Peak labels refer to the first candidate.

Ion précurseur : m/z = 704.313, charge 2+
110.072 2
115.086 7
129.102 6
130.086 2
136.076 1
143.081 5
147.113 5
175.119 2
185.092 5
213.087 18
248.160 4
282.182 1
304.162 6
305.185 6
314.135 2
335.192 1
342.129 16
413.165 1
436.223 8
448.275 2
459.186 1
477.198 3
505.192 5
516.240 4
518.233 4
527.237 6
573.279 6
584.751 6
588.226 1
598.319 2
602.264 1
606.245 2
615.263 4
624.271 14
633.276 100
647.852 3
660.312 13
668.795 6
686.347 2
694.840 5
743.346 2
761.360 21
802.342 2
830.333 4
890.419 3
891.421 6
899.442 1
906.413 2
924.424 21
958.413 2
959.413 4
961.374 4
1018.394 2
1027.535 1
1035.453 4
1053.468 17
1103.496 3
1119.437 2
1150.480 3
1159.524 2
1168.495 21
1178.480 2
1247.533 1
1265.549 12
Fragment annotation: y1+ at 147.113, y2+ at 248.160, y3+ at 305.185, y4+ at 436.223, y5+ at 573.279, y6+ at 660.312, y7+ at 761.360, y8+ at 924.424, y9+ at 1053.468, y9++ at 527.237, y10+ at 1168.495, y10++ at 584.751, y11+ at 1265.549, y11++ at 633.276, y12++ at 668.795, b2+ at 143.081, y1-H2O+ at 129.102, y1-NH3+ at 130.086, y7-H2O+ at 743.346, y8-H2O+ at 906.413, y9-H2O+ at 1035.453, y9-H2O++ at 518.233, y10-H2O+ at 1150.480, y11-H2O+ at 1247.533, y11-H2O++ at 624.271, a2+ at 115.086, int PD-CO at 185.092, int PD at 213.087, int PDE at 342.129, int APDE at 413.165, int PDEY at 505.192, int PDEYT at 606.245, Imm-H at 110.072, Imm-Y at 136.076
Peptide: AAPDEYTSHMGTK [very high, 99%]
Modified residues: none
Bonds covered: 12 of 12
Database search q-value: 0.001
Species: Akkermansia muciniphila
Neutral mass: 1406.611 Da
Residues whose order the peaks leave open: none

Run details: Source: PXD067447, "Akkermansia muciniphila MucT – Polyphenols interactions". The sample was prepared from Akkermansia muciniphila ATCC BAA-835. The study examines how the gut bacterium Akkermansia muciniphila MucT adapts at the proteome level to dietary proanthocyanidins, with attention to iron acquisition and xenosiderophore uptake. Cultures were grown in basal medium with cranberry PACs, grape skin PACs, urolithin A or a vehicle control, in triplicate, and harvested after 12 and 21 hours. Conditions of this sample: strain: MucT (ATCC BAA-835); material: cells; medium: basal medium; treatment: vehicle control; time: 12 h. Digestion of the proteins employed trypsin. Acquisition: HCD on Orbitrap Exploris 480.